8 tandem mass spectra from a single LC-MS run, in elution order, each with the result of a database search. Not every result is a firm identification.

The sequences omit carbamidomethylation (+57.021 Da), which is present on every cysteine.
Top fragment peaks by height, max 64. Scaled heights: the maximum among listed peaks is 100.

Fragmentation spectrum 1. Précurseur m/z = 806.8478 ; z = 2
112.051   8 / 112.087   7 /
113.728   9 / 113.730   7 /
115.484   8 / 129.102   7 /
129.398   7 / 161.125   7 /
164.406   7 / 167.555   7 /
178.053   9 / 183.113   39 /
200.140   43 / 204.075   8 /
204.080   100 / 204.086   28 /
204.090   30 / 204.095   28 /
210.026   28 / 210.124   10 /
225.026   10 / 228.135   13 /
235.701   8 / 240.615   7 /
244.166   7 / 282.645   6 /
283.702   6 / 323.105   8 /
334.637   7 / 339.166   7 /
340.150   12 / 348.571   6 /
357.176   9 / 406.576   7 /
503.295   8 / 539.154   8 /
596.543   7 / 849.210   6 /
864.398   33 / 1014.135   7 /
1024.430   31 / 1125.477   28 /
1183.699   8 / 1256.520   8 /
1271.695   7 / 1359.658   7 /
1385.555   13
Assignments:
y_5+	503.295
y_9+	864.398
y_10+ +C	1024.430
y_11+ +T	1125.477
y_12+ +M	1256.520
y_13+ +E	1385.555
b_2+ +QV	228.135
b_3+ +E	357.176
b_2-H2O+	210.124
b_3-H2O+	339.166
b_3-NH3+	340.150
a_2+	200.140
imm. R-NH3	112.087
Potential peptides:
- QVEMTCGGCSGAVTR [0.90]
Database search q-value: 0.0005; Residues whose order the peaks leave open: Q1-V2, G7-S10, G11-R15

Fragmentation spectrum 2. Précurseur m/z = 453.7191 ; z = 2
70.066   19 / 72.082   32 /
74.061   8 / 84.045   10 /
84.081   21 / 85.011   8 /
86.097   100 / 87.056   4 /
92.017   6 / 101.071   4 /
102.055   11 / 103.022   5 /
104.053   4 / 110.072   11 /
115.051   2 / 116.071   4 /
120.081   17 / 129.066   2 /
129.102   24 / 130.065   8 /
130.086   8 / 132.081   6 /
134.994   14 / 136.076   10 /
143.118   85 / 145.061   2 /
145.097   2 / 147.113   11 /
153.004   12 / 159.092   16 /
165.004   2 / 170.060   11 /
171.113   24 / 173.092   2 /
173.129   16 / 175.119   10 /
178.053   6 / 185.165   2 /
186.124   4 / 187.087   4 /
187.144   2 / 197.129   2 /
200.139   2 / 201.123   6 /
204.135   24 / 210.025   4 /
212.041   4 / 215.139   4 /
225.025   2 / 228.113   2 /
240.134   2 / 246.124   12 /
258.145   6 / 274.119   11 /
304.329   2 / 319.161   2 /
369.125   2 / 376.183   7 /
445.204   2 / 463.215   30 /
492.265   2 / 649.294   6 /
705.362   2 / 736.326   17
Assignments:
y_1+ +K	147.113
y_2+ +G	204.135
y_3+ +D	319.161
y_4+ +G	376.183
y_5+ +S	463.215
y_6+ +W	649.294
y_7+ +S	736.326
b_2+ +GL	171.113
b_3+ +S	258.145
y_1-H2O+	129.102
y_1-NH3+	130.086
y_2-H2O+	186.124
b_3-H2O+	240.134
a_2+	143.118
prec-NH3++	445.204
internal SG	145.061
internal LS-CO	173.129
internal LS	201.123
internal SW-CO	246.124
internal SW	274.119
imm. K-NH3	84.081
imm. L/I	86.097
imm. W	159.092
Potential peptides:
- GLSWSGDGK [0.99]
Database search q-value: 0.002; Residues whose order the peaks leave open: G1-L2

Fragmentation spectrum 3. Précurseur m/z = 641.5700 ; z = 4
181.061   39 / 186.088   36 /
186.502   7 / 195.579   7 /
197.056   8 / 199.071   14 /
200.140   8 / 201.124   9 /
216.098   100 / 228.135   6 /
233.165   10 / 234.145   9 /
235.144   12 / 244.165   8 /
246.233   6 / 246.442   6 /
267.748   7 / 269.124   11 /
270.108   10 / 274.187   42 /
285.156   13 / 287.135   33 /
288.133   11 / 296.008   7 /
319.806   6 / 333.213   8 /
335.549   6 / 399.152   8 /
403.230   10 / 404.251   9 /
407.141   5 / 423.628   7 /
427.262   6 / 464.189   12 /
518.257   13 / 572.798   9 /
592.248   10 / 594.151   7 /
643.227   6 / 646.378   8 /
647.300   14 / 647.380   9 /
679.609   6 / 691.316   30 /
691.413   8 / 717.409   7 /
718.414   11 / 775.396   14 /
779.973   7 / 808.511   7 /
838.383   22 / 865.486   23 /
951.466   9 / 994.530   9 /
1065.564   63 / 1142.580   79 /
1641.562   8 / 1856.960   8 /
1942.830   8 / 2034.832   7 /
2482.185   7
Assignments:
y_2+ +VR	274.187
y_3+ +E	403.230
y_4+ +D	518.257
y_5+ +E	647.300
y_6+ +K	775.396
y_10+	1142.580
b_2+ +NA	186.088
internal PNG	269.124
internal IGN	285.156
internal APDN[+0.9840]	399.152
Potential peptides:
- NAPDN[+0.9840]HQVFIGNLPNGVKEDEVR [0.35]
- NAPDNHQVFIGN[+0.9840]LPNGVKEDEVR [0.25]
- N[+0.9840]APDNHQVFIGNLPNGVKEDEVR [0.15]
- NAPDNHQ[+0.9840]VFIGNLPNGVKEDEVR [0.05]

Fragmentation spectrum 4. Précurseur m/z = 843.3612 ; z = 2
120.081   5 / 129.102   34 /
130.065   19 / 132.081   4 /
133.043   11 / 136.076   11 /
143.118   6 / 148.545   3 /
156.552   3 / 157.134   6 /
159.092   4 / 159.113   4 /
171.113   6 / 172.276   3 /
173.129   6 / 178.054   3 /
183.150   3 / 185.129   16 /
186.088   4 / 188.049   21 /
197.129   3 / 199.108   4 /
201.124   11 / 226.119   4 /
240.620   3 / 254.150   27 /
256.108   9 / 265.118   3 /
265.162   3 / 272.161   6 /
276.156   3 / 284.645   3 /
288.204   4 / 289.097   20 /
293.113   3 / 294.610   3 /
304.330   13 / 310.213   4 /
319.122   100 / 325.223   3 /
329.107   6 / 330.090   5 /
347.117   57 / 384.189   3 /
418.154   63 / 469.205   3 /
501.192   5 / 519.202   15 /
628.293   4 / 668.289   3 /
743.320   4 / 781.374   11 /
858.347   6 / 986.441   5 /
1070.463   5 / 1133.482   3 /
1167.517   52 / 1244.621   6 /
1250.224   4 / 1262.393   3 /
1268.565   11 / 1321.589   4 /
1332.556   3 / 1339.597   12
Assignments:
y_5+	668.289
y_6+ +L	781.374
y_9+ +SSD	1070.463
y_10+ +P	1167.517
y_11+ +T	1268.565
y_12+ +A	1339.597
b_2+ +CW	347.117
b_3+ +A	418.154
b_4+ +T	519.202
y_12-H2O+	1321.589
b_2-H2O+	329.107
b_4-H2O+	501.192
a_1+	133.043
a_2+	319.122
internal TP-CO	171.113
internal TP	199.108
internal PSSDLQ	628.293
imm. Y	136.076
imm. W	159.092
Potential peptides:
- CWATPSSDLQDDKY [0.90]
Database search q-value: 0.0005; Residues whose order the peaks leave open: C1-W2, S6-D8, Q10-Y14

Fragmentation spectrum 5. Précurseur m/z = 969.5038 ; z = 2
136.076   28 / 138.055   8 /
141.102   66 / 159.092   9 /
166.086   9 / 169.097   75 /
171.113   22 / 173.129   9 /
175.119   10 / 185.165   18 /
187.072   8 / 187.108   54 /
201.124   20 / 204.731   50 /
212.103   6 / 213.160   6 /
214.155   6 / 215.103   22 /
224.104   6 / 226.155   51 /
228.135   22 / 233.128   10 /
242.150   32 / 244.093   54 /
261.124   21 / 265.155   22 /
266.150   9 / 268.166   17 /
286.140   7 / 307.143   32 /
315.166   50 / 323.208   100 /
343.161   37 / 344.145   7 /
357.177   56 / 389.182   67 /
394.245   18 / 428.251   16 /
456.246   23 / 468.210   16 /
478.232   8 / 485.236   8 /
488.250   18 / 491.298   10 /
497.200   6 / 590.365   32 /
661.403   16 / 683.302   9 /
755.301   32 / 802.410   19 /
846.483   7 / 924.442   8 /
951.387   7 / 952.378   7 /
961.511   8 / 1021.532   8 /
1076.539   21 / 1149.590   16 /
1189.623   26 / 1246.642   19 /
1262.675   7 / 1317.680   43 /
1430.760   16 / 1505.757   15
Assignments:
y_1+ +F	166.086
y_2+ +V	265.155
b_2+ +AP	169.097
b_3+ +P	266.150
b_4+ +K	394.245
b_5+ +P	491.298
b_7+ +AV	661.403
b_9+ +GQ	846.483
b_10+ +D	961.511
b_11+ +D	1076.539
b_12+ +L	1189.623
b_13+ +Q	1317.680
b_14+ +L	1430.760
a_2+	141.102
internal AVG	228.135
internal LGA	242.150
internal GAD	244.093
internal PAV	268.166
internal ADV	286.140
internal PPK	323.208
internal GADV	343.161
internal DDL	344.145
internal DLQ	357.177
internal PPKPAV	590.365
Potential peptides:
- APPKPAVGQDDLQLGADVF [0.98]
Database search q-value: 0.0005; Residues whose order the peaks leave open: A1-P2, A6-V7, G8-Q9, G15-D17

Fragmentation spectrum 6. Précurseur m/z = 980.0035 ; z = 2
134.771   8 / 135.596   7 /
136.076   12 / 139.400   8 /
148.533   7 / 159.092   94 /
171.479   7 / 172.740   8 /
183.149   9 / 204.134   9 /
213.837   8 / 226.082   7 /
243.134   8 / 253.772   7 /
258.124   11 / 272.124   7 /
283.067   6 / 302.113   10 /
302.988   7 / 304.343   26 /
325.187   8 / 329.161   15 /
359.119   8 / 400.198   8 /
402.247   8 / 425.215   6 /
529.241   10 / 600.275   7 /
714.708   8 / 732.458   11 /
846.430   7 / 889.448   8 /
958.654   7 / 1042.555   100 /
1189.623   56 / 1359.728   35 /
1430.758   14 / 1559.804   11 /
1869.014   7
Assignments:
y_3+ +NLR	402.247
y_7+	846.430
y_9+ +PV	1042.555
y_10+ +F	1189.623
y_12+ +GL	1359.728
y_13+ +A	1430.758
y_14+ +E	1559.804
b_3+ +AAW	329.161
b_4+ +A	400.198
b_5+ +E	529.241
b_6+ +A	600.275
internal EL	243.134
internal AW	258.124
internal AEA	272.124
imm. W	159.092
Potential peptides:
- AAWAEAGLFPVSELDNLR [0.90]
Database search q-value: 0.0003; Residues whose order the peaks leave open: A1-W3, G7-L8, P10-V11, S12-D15, N16-R18

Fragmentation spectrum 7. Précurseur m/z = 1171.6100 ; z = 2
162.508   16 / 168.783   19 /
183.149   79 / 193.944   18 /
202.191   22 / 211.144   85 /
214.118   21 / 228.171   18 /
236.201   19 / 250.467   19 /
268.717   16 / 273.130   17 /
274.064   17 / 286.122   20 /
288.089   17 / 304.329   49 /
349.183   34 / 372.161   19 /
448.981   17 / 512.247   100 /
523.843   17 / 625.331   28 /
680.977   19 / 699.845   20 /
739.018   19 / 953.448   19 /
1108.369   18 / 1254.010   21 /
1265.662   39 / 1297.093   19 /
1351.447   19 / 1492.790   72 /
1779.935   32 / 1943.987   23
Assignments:
y_3+ +SSR	349.183
y_4+ +Y	512.247
y_5+ +I	625.331
y_10+	1265.662
y_12+ +NL	1492.790
y_15+ +STV	1779.935
b_3+ +GMP	286.122
Potential peptides:
- GMPLYSTVNLNNWLLIYSSR picked at isotope +1 [0.90]
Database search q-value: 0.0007; Residues whose order the peaks leave open: G1-P3, L4-Y5, S6-V8, N9-L10, N11-L15, S18-R20

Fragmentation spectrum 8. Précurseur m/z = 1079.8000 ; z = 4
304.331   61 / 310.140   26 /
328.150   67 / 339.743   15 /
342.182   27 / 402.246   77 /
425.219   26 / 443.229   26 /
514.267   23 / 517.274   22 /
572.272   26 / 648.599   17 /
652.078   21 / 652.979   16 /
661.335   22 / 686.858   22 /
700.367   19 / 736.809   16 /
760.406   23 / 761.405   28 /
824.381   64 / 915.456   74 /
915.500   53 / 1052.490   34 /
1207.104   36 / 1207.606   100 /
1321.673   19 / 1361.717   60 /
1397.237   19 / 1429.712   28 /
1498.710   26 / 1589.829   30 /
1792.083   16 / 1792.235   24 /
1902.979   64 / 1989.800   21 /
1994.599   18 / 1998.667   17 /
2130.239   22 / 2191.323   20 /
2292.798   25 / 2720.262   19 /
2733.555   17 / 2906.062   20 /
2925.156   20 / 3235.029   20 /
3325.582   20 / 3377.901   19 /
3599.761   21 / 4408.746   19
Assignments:
y_3+ +NIR	402.246
y_4+ +D	517.274
y_7+ +EIR	915.500
y_11+	1361.717
y_13+ +LD	1589.829
y_21++	1207.104
b_8+	915.456
internal PTE-H2O	310.140
internal PTE	328.150
internal PFP	342.182
internal PFPT	443.229
internal PPFTA	514.267
internal PFPTE	572.272
internal PPFTAF	661.335
y_21++ M+1	1207.606
Potential peptides:
- NTKPFPTEPPFTAFVGGLPPETVQGDLDAIFDEIRDNIR picked at isotope +2 [0.55]

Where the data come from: Proteins were cut into peptides with trypsin. Mass spectrometer used: Q Exactive.